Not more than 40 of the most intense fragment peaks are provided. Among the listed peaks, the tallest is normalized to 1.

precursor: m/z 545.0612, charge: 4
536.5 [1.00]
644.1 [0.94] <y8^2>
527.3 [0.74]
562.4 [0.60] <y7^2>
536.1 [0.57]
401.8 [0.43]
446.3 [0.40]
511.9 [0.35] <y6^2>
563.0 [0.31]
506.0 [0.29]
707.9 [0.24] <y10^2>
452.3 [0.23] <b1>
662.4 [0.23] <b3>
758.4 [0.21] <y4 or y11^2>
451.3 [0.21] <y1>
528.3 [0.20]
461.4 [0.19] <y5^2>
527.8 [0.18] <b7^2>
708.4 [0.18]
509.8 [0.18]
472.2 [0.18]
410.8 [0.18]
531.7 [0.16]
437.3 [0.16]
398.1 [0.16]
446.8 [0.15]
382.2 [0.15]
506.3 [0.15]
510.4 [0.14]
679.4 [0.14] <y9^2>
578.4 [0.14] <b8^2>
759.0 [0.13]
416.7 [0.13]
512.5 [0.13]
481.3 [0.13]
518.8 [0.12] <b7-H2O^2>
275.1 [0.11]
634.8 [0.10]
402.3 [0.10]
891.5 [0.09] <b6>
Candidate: [TMTpro]-FPLTGAYTTYAVHK[TMTpro]
Reliability: secure
Not ruled out: none
Mods: a TMTpro tag on the N-terminus and a TMTpro tag on K14
Elemental formula: C91[13C]14H159N19[15N]4O26
Mass error: -1.0 ppm
Backbone bonds with an ion: 9 of 13
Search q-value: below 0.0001
Source protein: Alkaline phosphatase (KY5_4199c, A0A291QCJ4)
Protein positions: 86-99
Observed mass: 2176.216 Da

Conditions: Species sampled: Streptomyces formicae. Sample details: material: whole-cell biomass; medium: SFM agar; time: 5 days growth. Protease for the digest: trypsin. Acquired on Orbitrap Eclipse with CID. MS2 resolution: low (0.5 m/z tolerance).